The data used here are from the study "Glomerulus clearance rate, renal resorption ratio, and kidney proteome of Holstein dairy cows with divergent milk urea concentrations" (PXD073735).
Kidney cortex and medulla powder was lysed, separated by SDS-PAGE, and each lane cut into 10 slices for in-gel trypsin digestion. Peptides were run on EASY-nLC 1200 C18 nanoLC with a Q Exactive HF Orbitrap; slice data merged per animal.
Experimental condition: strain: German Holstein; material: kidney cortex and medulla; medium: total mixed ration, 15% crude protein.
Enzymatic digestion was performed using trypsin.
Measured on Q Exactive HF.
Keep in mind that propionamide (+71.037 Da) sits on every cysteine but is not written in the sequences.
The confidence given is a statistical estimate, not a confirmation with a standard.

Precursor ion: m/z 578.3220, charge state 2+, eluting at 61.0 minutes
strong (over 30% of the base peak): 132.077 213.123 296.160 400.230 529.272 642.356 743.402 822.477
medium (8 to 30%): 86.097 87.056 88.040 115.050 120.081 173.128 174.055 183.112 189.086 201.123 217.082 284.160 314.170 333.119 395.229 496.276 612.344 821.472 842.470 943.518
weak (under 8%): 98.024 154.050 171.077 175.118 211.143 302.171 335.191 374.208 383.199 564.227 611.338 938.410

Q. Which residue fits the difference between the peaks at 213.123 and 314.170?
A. The step is 101.047; threonine (T) has residue mass 101.048 and matches it.

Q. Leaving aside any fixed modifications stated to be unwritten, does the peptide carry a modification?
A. Yes, list acetylation on the N-terminus.

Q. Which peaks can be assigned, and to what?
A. y1 (175.118); y4 (400.230); y5 (529.272); y6 (642.356); y7 (743.402); y8 (842.470); y9 (943.518); b2 (213.123); b3 (314.170); y4-NH3 (383.199); b3-H2O (296.160); b4-H2O (395.229); b5-H2O (496.276); int TV-CO (173.128); int TV-H2O (183.112); int TV (201.123); int TVT-H2O (284.160); int TVT (302.171); imm L/I (86.097)

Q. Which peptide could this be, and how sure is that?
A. [Acetyl]-VATVTLEPAGR
Confidence: 99%

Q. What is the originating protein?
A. Acyl-CoA thioesterase 6 (LOC512541, E1BBG0), residues 2 to 12.

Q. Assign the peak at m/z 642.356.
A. m/z 642.356: y6, the last 6 residues (LEPAGR), charge 1+.

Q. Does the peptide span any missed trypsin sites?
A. It has none.